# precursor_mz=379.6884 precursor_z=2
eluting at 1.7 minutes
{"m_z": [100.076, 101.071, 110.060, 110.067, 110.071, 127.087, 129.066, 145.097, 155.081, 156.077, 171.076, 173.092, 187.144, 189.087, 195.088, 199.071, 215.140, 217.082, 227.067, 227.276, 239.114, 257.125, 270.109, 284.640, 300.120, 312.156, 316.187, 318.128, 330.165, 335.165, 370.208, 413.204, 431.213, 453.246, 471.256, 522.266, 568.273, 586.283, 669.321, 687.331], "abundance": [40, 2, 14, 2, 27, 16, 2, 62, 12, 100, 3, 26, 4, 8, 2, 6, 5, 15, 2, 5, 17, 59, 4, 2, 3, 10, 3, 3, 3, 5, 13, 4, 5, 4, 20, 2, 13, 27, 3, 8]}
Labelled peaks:
156.077 y1
257.125 y2
370.208 y3
471.256 y4
586.283 y5
687.331 y6
173.092 b2
239.114 y2-H2O
453.246 y4-H2O
568.273 y5-H2O
284.640 y5-H2O(2+)
669.321 y6-H2O
335.165 y6-H2O(2+)
155.081 b2-H2O
270.109 b3-H2O
145.097 a2
187.144 internal TL-CO
189.087 internal TD-CO
199.071 internal TD-H2O
215.140 internal TL
217.082 internal TD
300.120 internal TDT-H2O
312.156 internal DTL-H2O
316.187 internal TLT
318.128 internal TDT
330.165 internal DTL
431.213 internal TDTL
110.071 imm. H
Sequence: ATDTLTH (99%)
Modified residues: none
Theoretical neutral mass: 757.3606 Da
Mass error: +2.1 ppm
Intensity explained: 83%
Bond coverage: 6 of 6
Observed mass: 757.362 Da
Specificity: one end was not made by the enzyme
Residues the ladder does not order: none

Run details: The peptides result from digestion with trypsin. The fragments were produced by HCD.